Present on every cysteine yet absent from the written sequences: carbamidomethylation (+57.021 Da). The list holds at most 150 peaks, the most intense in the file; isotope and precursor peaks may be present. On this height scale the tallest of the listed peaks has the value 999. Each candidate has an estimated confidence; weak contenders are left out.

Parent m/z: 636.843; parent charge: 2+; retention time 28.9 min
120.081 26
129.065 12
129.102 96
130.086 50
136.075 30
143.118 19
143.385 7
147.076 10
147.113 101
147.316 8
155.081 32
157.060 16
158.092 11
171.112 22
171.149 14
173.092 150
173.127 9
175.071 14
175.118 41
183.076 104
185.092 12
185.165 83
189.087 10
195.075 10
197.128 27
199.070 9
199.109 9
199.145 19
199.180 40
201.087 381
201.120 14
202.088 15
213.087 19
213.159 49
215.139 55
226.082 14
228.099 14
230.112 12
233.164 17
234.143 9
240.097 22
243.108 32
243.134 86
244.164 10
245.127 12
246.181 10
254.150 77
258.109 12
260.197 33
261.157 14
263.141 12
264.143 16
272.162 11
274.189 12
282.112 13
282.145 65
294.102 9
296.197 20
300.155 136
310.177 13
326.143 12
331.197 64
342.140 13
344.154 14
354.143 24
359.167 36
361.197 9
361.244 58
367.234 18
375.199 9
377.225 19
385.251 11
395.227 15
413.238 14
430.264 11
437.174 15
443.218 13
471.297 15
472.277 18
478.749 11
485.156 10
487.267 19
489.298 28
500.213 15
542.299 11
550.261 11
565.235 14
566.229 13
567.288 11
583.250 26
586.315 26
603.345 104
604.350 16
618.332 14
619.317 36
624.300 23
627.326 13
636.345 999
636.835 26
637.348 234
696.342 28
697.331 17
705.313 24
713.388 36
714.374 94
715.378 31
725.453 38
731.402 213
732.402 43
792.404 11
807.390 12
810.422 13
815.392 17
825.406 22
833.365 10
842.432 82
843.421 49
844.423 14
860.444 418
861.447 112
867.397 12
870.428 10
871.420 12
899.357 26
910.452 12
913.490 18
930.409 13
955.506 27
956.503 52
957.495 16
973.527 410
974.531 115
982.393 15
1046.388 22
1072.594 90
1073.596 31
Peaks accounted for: y(1)-H2O (129.102), y(1)-NH3 (130.086), int. AV-CO (143.118), y(1) (147.113), int. AV (171.112), a(2) (173.092), b(2)-H2O (183.076), int. VI-CO (185.165), int. TL-H2O (197.128), b(2) (201.087), b(2) 13C (202.088), int. VI (213.159), int. TL (215.139), int. QT (230.112), int. EQ-H2O (240.097), int. QN (243.108), int. IE (243.134), int. EQ (258.109), y(2) (260.197), a(3) (272.162), b(3)-H2O (282.145), b(3) (300.155), int. NQT-H2O (326.143), int. NQT (344.154), y(3) (361.244), b(4)-H2O (395.227), b(4) (413.238), y(4)-H2O (471.297), y(4)-NH3 (472.277), y(8)-NH3(2+) (478.749), y(8)(2+) (487.267), y(4) (489.298), y(5)-NH3 (586.315), y(5) (603.345), y(5) 13C (604.350), y(6)-H2O (713.388), y(6)-NH3 (714.374), y(6)-NH3 13C (715.378), y(6) (731.402), y(6) 13C (732.402), y(7)-H2O (842.432), y(7)-NH3 (843.421), y(7)-NH3 13C (844.423), y(7) (860.444), y(7) 13C (861.447), y(8)-NH3 (956.503), y(8) (973.527), y(8) 13C (974.531), y(9) (1072.594), y(9) 13C (1073.596)
Match: EAVIEQNQTLK
Conf.: 0.75
Precursor neutral mass: 1271.671 Da

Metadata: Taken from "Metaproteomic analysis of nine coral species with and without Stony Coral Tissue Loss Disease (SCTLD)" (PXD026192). Conditions of this sample: organism: Dichocoenia stokesii; material: coral nubbin (tissue with skeleton). The proteins underwent trypsin digestion. Measurements were performed with Orbitrap Fusion Lumos as the instrument.